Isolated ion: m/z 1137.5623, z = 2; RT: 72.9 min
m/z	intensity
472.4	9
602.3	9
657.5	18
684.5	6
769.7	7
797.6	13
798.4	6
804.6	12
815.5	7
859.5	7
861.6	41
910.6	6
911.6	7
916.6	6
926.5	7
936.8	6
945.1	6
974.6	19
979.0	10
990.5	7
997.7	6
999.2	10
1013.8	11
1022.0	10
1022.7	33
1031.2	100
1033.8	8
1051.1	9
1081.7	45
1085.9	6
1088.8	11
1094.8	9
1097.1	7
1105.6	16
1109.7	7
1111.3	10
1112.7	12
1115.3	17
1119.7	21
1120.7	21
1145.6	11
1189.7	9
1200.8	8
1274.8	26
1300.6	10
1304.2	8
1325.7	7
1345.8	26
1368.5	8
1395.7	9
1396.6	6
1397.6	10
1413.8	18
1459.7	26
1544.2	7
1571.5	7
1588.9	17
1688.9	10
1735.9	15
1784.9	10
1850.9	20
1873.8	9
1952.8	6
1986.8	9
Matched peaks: [(804.6, "y7"), (861.6, "y8"), (974.6, "y9"), (1088.8, "y10"), (1274.8, "y12"), (1345.8, "y13"), (1459.7, "y14"), (1588.9, "y15"), (1735.9, "y16"), (1850.9, "y17"), (1031.2, "y19(2+)"), (815.5, "b7"), (1300.6, "b12"), (1413.8, "b13"), (602.3, "y5-H2O"), (859.5, "y16-H2O(2+)"), (797.6, "b7-H2O"), (798.4, "b7-NH3"), (911.6, "b8-H2O"), (1395.7, "b13-H2O"), (1396.6, "b13-H2O 13C")]
Likeliest peptide: VNPIDFENAEGNLGLANAM(+15.99)LR
Est. probability: 0.99
Formula: C97H156N28O33S; Monoisotopic mass: 2273.1110 Da; Precursor mass error: -0.4 ppm; Matched intensity: 47%; Measured neutral mass: 2273.110 Da; Order taken from the database: V1-N2, P3-I4, E10-G11, L15-R21

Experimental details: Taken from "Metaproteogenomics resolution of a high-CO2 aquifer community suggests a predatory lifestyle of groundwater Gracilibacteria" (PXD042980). Recorded for this sample: organism: groundwater microbial community; material: filtered groundwater biomass; setting: high-CO2 cold-water geyser groundwater; extract: SDS protein extract, in-gel tryptic digest. The protein sample was treated with trypsin for digestion. Instrument: LTQ Orbitrap Elite; fragmentation: CID. Expect fragment mass errors of up to 0.5 m/z.